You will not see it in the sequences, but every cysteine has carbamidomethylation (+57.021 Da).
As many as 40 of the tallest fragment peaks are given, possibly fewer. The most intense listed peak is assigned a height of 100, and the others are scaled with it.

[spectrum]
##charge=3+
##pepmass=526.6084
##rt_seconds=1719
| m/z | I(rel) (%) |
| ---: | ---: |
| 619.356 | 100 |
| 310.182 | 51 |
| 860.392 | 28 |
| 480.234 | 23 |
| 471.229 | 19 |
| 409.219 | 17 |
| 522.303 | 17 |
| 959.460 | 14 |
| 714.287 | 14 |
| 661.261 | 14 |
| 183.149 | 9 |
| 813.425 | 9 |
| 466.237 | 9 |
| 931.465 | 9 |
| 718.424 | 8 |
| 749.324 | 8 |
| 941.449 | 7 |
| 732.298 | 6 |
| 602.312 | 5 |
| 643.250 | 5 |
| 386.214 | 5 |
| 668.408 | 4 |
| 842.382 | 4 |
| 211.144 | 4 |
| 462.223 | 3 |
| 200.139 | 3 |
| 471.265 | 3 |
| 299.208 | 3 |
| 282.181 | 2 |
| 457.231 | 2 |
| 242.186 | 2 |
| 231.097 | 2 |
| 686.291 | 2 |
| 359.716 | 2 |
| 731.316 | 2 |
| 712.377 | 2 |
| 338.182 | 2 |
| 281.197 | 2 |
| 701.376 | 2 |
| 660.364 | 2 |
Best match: EEMRDAKVPLAYR (near certain)
Mods: none
Chemical formula: C68H112N20O21S
Backbone bonds with an ion: 8 of 12
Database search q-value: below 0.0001
From protein: NADH dehydrogenase [ubiquinone] 1 beta subcomplex subunit 7 (CTHT_0042030, G0SAE9)
Location: 15-27
Organism: Chaetomium thermophilum
Precursor neutral mass: 1576.803 Da
Order taken from the database: M3-D5, Y12-R13
Assigned peaks: 619.356 (y5) | 310.182 (y5^2+) | 860.392 (b7) | 480.234 (b8^2+) | 471.229 (b8-H2O^2+) | 409.219 (y3) | 522.303 (y4) | 959.460 (b8) | 714.287 (b6-H2O) | 661.261 (b5) | 183.149 (internal PL-CO) | 931.465 (a8) | 718.424 (y6) | 941.449 (b8-H2O) | 732.298 (b6) | 643.250 (b5-H2O) | 842.382 (b7-H2O) | 211.144 (internal PL) | 200.139 (internal AK) | 471.265 (internal RDAK) | 299.208 (internal AKV) | 282.181 (internal PLA) | 231.097 (a2) | 359.716 (y6^2+) | 338.182 (y2) | 660.364 (y11^2+)

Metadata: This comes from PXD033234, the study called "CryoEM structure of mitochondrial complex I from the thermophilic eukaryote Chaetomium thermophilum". Sample species: Thermochaetoides thermophila. Experimental condition: material: purified mitochondrial complex I. Protease: trypsin. Instrument: Orbitrap Fusion Lumos (fragmentation by HCD).